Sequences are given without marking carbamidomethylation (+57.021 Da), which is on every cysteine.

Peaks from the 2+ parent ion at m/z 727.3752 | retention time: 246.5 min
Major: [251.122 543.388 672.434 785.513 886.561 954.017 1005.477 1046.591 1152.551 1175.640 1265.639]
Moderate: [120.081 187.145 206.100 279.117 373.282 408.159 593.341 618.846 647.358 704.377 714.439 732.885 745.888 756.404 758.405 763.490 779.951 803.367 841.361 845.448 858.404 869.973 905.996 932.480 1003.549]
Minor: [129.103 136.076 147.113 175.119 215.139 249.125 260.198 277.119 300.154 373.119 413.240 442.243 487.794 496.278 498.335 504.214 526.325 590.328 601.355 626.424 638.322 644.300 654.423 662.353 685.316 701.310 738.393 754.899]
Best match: MFECTIEGLLLK
Estimated confidence: almost certain
Elemental formula: C65H108N14O19S2
Calculated monoisotopic mass: 1452.7357 Da
Explained intensity: 42%
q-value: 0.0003
Source protein: DNA sliding clamp PCNA (BN1205_011200, B9PV46)
Protein positions: 1-12
Organism: Toxoplasma gondii
Precursor neutral mass: 1452.736 Da
Fragment assignments: immonium F 120.081, y1-H2O 129.103, y1 147.113, a2 251.122, y2 260.198, b2 279.117, internal IEG 300.154, y3 373.282, b3 408.159, internal IEGL 413.240, internal ECTI 504.214, y5 543.388, y6-H2O 654.423, y6 672.434, y7 785.513, y8 886.561, y9 1046.591, y10 1175.640
Likely interfering peptide: TITGSETNLLFFWETHGTK [z=3] - b2 215.139, y4 442.243, y8 1005.477, y9 1152.551, y10 1265.639

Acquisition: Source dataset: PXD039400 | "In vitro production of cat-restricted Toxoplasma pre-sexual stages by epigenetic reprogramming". Organisms in this study: Homo sapiens and Toxoplasma gondii RH. Sample details: strain: RH AP2XII-1 mAID / AP2XI-2 mAID; material: infected human foreskin fibroblast cells; genotype: AP2XII-1 and AP2XI-2 conditional double knockdown (auxin-inducible degron); treatment: indole-3-acetic acid (AP2 depletion); time: 48 h; medium: DMEM with 10% fetal bovine serum. The digest was prepared with trypsin. Note that the instrument was Q Exactive HF.